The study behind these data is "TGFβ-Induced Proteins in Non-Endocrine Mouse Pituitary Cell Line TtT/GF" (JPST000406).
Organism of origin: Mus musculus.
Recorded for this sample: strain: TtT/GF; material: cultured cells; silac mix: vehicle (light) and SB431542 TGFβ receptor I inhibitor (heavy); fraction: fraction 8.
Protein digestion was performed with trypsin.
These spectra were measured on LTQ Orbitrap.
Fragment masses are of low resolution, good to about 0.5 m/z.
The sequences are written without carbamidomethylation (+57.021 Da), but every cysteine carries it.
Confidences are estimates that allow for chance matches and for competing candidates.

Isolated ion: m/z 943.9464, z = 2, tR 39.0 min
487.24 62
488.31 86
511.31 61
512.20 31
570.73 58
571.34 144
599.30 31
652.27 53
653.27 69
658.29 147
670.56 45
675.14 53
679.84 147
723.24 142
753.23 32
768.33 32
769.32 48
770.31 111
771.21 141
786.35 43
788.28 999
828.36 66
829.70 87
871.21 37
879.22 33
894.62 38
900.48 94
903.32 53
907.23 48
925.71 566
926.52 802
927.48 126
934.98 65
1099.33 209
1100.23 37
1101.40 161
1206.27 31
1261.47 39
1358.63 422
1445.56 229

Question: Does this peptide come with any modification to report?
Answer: Yes (a heavy SILAC label on K16).

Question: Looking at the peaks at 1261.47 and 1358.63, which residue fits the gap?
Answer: Measured gap 97.16 versus residue mass 97.05: a match to proline (P).

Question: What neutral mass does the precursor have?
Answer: Mass (neutral) 1885.878 Da, computed as (m/z − 1.00728) × 2.

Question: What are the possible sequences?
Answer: EVNVSPCPTDPCQLHK(+6) (prob. 0.99)

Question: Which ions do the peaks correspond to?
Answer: 788.28 -> y6, 1358.63 -> y11, 1445.56 -> y12, 1099.33 -> b10, 1101.40 -> y9, 679.84 -> y11++, 723.24 -> y12++, 771.21 -> y6-NH3, 770.31 -> y6-H2O, 829.70 -> y14++, 934.98 -> precursor-H2O++, 903.32 -> y7, 769.32 -> b7-NH3, 786.35 -> b7, 1261.47 -> y10, 1100.23 -> b10 isotope, 879.22 -> y15++, 768.33 -> b7-H2O

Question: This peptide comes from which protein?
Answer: NPC intracellular cholesterol transporter 2 (Npc2, Q9Z0J0), residues 36 to 51.

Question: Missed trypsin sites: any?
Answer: No.

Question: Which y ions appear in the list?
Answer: y6, y7, y9, y10, y11, y12, y14 and y15.

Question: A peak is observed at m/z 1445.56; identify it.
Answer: mz=1445.56; ion=y12; description=the last 12 residues (SPCPTDPCQLHK), charge 1+